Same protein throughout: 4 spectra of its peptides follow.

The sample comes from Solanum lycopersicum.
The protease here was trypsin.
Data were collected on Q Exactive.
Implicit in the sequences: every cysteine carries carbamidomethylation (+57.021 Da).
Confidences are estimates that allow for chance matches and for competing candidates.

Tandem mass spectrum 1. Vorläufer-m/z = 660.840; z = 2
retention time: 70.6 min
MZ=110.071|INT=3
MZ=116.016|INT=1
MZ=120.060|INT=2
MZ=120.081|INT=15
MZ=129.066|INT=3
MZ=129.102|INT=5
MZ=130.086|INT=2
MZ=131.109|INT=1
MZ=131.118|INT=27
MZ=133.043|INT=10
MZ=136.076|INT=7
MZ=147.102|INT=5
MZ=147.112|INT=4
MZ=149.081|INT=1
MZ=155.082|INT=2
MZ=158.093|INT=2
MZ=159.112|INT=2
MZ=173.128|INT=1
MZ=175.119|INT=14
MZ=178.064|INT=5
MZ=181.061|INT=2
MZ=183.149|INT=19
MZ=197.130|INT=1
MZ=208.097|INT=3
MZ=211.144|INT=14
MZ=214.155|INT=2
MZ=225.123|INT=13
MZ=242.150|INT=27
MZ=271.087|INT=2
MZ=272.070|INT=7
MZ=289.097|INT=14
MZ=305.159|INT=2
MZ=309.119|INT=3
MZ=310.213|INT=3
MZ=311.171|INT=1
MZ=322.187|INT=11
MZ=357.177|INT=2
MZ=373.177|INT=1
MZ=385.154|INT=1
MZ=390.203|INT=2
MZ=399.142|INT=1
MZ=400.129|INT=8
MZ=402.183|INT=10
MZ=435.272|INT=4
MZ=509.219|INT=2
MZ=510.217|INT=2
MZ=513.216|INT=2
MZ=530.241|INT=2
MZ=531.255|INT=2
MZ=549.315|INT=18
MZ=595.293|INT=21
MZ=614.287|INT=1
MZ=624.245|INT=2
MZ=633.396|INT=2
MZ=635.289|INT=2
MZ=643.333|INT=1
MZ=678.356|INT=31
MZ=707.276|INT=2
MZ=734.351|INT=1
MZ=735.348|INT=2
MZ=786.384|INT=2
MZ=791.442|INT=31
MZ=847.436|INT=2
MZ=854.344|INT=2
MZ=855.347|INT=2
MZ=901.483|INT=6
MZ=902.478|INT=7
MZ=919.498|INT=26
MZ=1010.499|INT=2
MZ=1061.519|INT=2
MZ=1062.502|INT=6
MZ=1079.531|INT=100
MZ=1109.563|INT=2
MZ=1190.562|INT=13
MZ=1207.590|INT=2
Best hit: IQCQIENIFR
Confidence: 0.99
Other candidates: -
What each peak is: 175.119 y1+ +R | 322.187 y2+ +F | 435.272 y3+ +I | 549.315 y4+ +N | 678.356 y5+ +E | 791.442 y6+ +I | 919.498 y7+ +Q | 1079.531 y8+ +C | 1207.590 y9+ +Q | 242.150 b2+ +IQ | 402.183 b3+ +C | 530.241 b4+ +Q | 158.093 y1-NH3+ | 305.159 y2-NH3+ | 901.483 y7-H2O+ | 902.478 y7-NH3+ | 1061.519 y8-H2O+ | 1062.502 y8-NH3+ | 1190.562 y9-NH3+ | 595.293 y9-H2O++ | 225.123 b2-NH3+ | 385.154 b3-NH3+ | 513.216 b4-NH3+ | 214.155 a2+ | 289.097 internal-QC | 357.177 internal-IEN | 120.081 immonium F | 133.043 immonium C(cam)

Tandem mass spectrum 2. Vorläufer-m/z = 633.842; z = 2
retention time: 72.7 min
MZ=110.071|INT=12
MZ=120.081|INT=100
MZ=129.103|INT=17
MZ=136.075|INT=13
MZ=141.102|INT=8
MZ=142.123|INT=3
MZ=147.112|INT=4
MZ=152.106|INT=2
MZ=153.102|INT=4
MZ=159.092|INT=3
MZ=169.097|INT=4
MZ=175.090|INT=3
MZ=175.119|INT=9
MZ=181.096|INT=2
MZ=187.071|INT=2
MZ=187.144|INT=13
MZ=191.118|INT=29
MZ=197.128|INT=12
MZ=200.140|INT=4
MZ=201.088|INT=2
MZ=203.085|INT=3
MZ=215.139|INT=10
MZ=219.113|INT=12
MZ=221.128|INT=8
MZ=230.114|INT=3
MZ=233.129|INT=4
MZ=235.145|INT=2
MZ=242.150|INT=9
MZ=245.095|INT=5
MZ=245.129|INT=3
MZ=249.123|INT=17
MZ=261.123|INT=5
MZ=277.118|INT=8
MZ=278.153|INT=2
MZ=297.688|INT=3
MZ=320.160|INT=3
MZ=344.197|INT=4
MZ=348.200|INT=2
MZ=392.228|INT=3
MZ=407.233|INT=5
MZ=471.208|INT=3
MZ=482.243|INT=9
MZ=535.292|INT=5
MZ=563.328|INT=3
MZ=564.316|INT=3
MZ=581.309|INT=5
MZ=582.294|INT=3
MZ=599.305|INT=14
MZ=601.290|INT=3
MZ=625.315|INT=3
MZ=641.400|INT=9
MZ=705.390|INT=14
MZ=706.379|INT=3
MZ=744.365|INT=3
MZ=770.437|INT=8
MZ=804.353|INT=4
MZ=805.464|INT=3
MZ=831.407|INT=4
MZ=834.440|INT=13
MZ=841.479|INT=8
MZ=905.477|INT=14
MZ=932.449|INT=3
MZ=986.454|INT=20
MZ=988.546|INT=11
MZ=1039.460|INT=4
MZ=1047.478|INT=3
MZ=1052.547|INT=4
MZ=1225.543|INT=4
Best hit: LTFAEGIQM(+15.99)LK
Confidence: 0.99
Other candidates: -
What each peak is: 147.112 y1+ +K | 407.233 y3+ +M(+15.99)L | 535.292 y4+ +Q | 834.440 y7+ +EGI | 905.477 y8+ +A | 1052.547 y9+ +F | 215.139 b2+ +LT | 129.103 y1-H2O+ | 641.400 y6-CH4SO+ | 770.437 y7-CH4SO+ | 841.479 y8-CH4SO+ | 988.546 y9-CH4SO+ | 197.128 b2-H2O+ | 344.197 b3-H2O+ | 187.144 a2+ | 320.160 internal-TFA | 120.081 immonium F

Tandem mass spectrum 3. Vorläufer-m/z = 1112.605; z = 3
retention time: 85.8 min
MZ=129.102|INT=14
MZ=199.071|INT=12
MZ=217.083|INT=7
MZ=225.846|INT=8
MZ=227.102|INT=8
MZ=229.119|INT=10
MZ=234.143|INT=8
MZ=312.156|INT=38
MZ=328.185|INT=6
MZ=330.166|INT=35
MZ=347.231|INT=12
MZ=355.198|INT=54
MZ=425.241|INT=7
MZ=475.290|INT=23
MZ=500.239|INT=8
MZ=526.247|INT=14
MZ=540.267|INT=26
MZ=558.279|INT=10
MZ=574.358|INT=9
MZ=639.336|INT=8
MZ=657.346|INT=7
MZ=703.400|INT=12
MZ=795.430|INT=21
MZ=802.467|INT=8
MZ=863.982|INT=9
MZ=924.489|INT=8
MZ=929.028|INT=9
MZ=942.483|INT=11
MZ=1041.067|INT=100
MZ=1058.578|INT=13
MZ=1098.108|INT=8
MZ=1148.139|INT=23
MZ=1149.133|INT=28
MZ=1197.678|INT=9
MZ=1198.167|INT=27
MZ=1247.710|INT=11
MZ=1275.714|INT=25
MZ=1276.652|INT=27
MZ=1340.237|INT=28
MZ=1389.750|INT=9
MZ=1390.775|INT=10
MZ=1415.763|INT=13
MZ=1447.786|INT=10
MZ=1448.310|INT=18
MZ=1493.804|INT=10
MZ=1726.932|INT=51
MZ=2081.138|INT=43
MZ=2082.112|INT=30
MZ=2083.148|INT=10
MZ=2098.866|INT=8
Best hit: ESIIDVEGVVTIPEKPITGATQQQVEVQISK
Confidence: 0.99
Other candidates: -
What each peak is: 234.143 y2+ +SK | 347.231 y3+ +I | 475.290 y4+ +Q | 574.358 y5+ +V | 703.400 y6+ +E | 802.467 y7+ +V | 1058.578 y9+ +QQ | 1415.763 y13+ | 1726.932 y16+ +PIT | 863.982 y16++ | 2081.138 y19+ +PEK | 1041.067 y19++ | 1148.139 y21++ +TI | 1197.678 y22++ +V | 1275.714 y24++ +GV | 1340.237 y25++ +E | 1389.750 y26++ +V | 217.083 b2+ +ES | 330.166 b3+ +I | 558.279 b5+ +ID | 657.346 b6+ +V | 942.483 b9+ +EGV | 129.102 y1-H2O+ | 199.071 b2-H2O+ | 312.156 b3-H2O+ | 425.241 b4-H2O+ | 540.267 b5-H2O+ | 639.336 b6-H2O+ | 227.102 internal-PE | 229.119 internal-ID | 355.198 internal-PEK

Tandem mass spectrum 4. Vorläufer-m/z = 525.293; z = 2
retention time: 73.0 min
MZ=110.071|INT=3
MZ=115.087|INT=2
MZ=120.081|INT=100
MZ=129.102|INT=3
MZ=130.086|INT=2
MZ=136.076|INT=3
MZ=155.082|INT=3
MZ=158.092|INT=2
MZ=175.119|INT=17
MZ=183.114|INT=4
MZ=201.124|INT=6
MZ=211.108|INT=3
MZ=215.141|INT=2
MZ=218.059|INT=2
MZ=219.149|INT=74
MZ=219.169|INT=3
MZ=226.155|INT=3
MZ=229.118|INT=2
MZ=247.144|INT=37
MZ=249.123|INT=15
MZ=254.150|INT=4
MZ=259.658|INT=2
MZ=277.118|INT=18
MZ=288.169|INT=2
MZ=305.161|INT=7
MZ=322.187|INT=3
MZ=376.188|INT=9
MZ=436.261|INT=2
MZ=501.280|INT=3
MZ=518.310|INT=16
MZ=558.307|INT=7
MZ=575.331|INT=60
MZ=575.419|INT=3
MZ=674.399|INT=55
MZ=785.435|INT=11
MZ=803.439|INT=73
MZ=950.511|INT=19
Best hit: VFEVGPVFR
Confidence: 0.99
Other candidates: -
What each peak is: 175.119 y1+ +R | 322.187 y2+ +F | 518.310 y4+ +PV | 259.658 y4++ | 575.331 y5+ +G | 288.169 y5++ | 674.399 y6+ +V | 803.439 y7+ +E | 950.511 y8+ +F | 247.144 b2+ +VF | 376.188 b3+ +E | 158.092 y1-NH3+ | 305.161 y2-NH3+ | 501.280 y4-NH3+ | 558.307 y5-NH3+ | 785.435 y7-H2O+ | 219.149 a2+ | 155.082 internal-GP | 201.124 internal-EV-CO | 211.108 internal-EV-H2O | 229.118 internal-EV | 249.123 internal-FE-CO | 254.150 internal-VGP | 277.118 internal-FE | 120.081 immonium F

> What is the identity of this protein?
aspartate--tRNA ligase (LOC101247918, A0A3Q7GPU8).

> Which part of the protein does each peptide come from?
ESIIDVEGVVTIPEKPITGATQQQVEVQISK (149-179), IQCQIENIFR (241-250), VFEVGPVFR (308-316), LTFAEGIQMLK (389-399).

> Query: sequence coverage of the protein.
11% of the sequence (61 out of 544 residues).